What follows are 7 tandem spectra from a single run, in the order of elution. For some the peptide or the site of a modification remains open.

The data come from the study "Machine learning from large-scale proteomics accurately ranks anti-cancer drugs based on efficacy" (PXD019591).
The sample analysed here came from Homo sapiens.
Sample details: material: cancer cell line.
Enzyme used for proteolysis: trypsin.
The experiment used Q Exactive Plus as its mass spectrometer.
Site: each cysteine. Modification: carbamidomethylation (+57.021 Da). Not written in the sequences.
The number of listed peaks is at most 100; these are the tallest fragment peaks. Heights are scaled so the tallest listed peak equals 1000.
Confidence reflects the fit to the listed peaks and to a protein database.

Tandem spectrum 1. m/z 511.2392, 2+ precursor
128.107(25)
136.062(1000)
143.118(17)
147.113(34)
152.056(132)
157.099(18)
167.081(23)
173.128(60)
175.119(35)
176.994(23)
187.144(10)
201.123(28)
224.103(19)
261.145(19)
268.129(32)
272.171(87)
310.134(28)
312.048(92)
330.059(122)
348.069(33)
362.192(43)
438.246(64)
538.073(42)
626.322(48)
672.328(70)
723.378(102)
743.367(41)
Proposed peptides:
1. VTPSTPS[Phospho]PR 75%
2. VTPS[Phospho]TPSPR 10%
3. VTPST[Phospho]PSPR 10%
Same sequence; the site is what is uncertain.
Organism: Homo sapiens
Precursor neutral mass: 1020.464 Da
Labelled peaks, taking the likeliest candidate:
723.378	y7-H3PO4
272.171	y2
438.246	y4-H3PO4
173.128	a2
626.322	y6-H3PO4
362.192	y7-H3PO4 2+
175.119	y1
201.123	b2
310.134	y5-H2O 2+

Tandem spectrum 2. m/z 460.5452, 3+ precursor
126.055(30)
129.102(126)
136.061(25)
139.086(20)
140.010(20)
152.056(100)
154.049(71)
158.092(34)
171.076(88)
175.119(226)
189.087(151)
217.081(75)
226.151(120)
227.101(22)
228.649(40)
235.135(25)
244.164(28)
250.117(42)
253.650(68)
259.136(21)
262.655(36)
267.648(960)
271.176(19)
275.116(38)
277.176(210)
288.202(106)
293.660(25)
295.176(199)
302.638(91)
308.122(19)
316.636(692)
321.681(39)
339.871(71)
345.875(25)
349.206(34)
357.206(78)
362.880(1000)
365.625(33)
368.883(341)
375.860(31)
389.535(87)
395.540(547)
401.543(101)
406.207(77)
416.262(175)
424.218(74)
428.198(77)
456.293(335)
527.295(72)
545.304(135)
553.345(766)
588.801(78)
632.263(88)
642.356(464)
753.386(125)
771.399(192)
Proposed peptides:
1. SES[Phospho]PKEPEQLR 95%
PTMs: phosphorylation on S3
Chemical formula: C54H91N16O24P
Precursor neutral mass: 1378.614 Da
Labelled peaks:
642.356	y5
175.119	y1
771.399	y6
416.262	y3
189.087	a2
545.304	y4
753.386	y6-H2O
288.202	y2
217.081	b2
527.295	y4-H2O
321.681	y5 2+
158.092	y1-NH3
271.176	y2-NH3

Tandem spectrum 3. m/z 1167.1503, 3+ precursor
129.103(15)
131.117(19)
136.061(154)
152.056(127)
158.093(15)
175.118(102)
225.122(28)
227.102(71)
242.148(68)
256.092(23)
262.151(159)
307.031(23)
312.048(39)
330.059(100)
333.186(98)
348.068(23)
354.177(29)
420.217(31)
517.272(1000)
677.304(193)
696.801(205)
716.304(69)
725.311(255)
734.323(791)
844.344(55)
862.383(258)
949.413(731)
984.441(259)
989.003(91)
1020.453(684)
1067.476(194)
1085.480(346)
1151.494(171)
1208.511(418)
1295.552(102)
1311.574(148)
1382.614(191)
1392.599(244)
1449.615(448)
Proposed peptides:
1. LQGTSSHSADTPEASLDS[Phospho]GEGPSGMASQGCPSASR 65%
2. LQGTSSHSADTPEAS[Phospho]LDSGEGPSGMASQGCPSASR 35%
Same sequence; the site is what is uncertain.
Organism: Homo sapiens
Precursor neutral mass: 3498.429 Da
Labelled peaks, taking the likeliest candidate:
517.272	y5
734.323	y7
949.413	y9
1020.453	y10
1449.615	y15
1208.511	y12
1085.480	b11
984.441	b10
862.383	y8
725.311	y15 2+
1392.599	y14
696.801	y14 2+
1067.476	b11-H2O
677.304	y6
1382.614	b14
1151.494	y11
262.151	y2
1311.574	b13
175.118	y1
1295.552	y13
333.186	y3
227.102	internal PE
716.304	y7-H2O
242.148	b2
420.217	y4
225.122	b2-NH3
158.093	y1-NH3

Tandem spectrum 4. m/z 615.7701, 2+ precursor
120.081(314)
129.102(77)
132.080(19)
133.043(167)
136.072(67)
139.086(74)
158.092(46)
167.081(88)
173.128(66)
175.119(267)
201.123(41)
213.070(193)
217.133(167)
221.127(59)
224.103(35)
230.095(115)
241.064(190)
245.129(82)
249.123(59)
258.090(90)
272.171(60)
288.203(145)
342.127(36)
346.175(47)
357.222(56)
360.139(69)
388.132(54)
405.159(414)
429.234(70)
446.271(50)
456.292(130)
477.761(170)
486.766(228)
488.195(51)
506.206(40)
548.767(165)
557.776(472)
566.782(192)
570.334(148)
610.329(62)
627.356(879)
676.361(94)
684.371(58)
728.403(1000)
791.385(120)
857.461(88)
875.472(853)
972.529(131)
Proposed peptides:
1. CPFTGNVS[Phospho]IR 99%
PTMs: phosphorylation on S8
Chemical formula: C49H80N15O18PS
Organism: Homo sapiens
Precursor neutral mass: 1229.526 Da
Labelled peaks:
728.403	y7-H3PO4
627.356	y6-H3PO4
875.472	y8-H3PO4
405.159	b3
120.081	Imm-F
175.119	y1
486.766	y9-H3PO4 2+
566.782	p-H3PO4 2+
217.133	internal PF-CO
133.043	a1
570.334	y5-H3PO4
288.203	y2
972.529	y9-H3PO4
456.292	y4-H3PO4
230.095	a2
258.090	b2
245.129	internal PF
221.127	internal FT-CO
249.123	internal FT
357.222	y3-H3PO4
488.195	b4-H2O
346.175	internal PFT
158.092	y1-NH3
506.206	b4

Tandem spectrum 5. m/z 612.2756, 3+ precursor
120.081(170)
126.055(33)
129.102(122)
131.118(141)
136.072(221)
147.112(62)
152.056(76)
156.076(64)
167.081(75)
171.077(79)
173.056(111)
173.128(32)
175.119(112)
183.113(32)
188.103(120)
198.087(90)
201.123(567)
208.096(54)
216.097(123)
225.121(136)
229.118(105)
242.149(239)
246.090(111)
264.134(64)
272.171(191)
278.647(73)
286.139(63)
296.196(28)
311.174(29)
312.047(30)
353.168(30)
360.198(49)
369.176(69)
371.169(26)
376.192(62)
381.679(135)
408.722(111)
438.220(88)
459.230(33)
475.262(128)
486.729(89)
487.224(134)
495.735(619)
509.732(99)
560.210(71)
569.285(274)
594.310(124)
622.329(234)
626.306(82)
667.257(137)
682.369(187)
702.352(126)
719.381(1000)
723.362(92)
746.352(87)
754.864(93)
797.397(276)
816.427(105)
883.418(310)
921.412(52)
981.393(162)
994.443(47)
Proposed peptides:
1. DLGSHDNLS[Phospho]PPFVNSR 95%
PTMs: phosphorylation on S9
Chemical formula: C75H116N23O29P
Organism: Homo sapiens
Precursor neutral mass: 1833.805 Da
Labelled peaks:
719.381	y6
201.123	a2
622.329	y5
120.081	Imm-F
475.262	y4
702.352	y6-NH3
175.119	y1
408.722	y7 2+
229.118	b2
816.427	y7
509.732	b10-H3PO4 2+
754.864	y14-H3PO4 2+
286.139	b3
376.192	y3
921.412	b9-H3PO4
360.198	y6 2+

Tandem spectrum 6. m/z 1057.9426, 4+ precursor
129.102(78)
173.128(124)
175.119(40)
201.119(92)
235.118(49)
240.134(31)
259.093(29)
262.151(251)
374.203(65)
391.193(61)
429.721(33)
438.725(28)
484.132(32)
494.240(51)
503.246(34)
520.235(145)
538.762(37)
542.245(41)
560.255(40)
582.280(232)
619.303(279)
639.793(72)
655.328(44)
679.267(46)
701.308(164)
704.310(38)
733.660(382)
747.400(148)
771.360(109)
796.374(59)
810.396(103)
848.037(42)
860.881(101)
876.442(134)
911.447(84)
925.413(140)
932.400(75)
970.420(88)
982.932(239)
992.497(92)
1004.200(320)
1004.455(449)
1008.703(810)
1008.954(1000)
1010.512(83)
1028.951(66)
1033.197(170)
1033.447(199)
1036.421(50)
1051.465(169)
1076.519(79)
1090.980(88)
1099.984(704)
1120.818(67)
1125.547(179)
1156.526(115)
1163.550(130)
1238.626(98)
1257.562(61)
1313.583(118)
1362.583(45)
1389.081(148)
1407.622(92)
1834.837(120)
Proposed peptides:
1. SLEETLHTVDLS[Phospho]S[Phospho]DDDLPHDEEALEDSAEEKVEESR 99%
PTMs: phosphorylation on S12 and phosphorylation on S13
Chemical formula: C167H264N44O80P2
Organism: Homo sapiens
Precursor neutral mass: 4227.741 Da
Labelled peaks:
1099.984	y19 2+
733.660	y19 3+
619.303	y5
262.151	y2
982.932	y17 2+
582.280	y10 2+
1033.447	p-H3PO4 4+
1125.547	b10
1051.465	y18 2+
701.308	y18 3+
747.400	y6
520.235	y4
925.413	y16 2+
876.442	y7
1163.550	y10
173.128	a2
1156.526	y20 2+
771.360	y20 3+
810.396	b7
1238.626	b11
992.497	b9-H2O
1407.622	y12
1090.980	y19-H2O 2+
911.447	b8
1010.512	b9
1076.519	y9
639.793	y11 2+
374.203	y6 2+
391.193	y3
796.374	y14 2+
494.240	y8-H2O 2+
235.118	internal PH
679.267	internal PHDEEA
1362.583	b24-H3PO4 2+
655.328	b6-H2O
848.037	y22 3+
542.245	b5-H2O
175.119	y1
560.255	b5
704.310	y12 2+
538.762	y9 2+
503.246	y8 2+
429.721	y7-H2O 2+
259.093	internal EE
438.725	y7 2+

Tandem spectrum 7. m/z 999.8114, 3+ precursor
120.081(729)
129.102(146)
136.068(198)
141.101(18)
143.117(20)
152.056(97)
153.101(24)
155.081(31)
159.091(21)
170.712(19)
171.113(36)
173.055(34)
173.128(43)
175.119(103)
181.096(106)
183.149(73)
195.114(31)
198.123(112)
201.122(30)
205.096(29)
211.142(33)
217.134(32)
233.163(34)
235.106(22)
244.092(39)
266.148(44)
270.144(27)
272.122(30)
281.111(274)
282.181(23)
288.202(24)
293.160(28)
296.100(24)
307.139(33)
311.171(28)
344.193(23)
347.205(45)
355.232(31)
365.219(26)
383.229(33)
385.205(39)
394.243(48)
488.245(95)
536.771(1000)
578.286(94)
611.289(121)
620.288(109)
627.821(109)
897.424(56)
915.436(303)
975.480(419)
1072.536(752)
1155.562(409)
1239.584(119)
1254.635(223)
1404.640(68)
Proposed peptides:
1. LPTAPFGCAPGTSFLQVT[Phospho]PPTSQNTTAR 90%
PTMs: phosphorylation on T18
Chemical formula: C128H202N35O44PS
Organism: Homo sapiens
Precursor neutral mass: 2996.412 Da
Labelled peaks:
536.771	y10 2+
1072.536	y10
120.081	Imm-F
975.480	y9
1155.562	y11-H3PO4
915.436	b9
1254.635	y12-H3PO4
1239.584	b13-H2O
627.821	y12-H3PO4 2+
175.119	y1
488.245	y9 2+
578.286	y11-H3PO4 2+
183.149	a2
1404.640	b14
897.424	b9-H2O
347.205	y3
211.142	b2
383.229	b4
155.081	internal PG
355.232	a4
195.114	internal PP
205.096	internal FG
270.144	internal PTA
365.219	b4-H2O
235.106	internal SF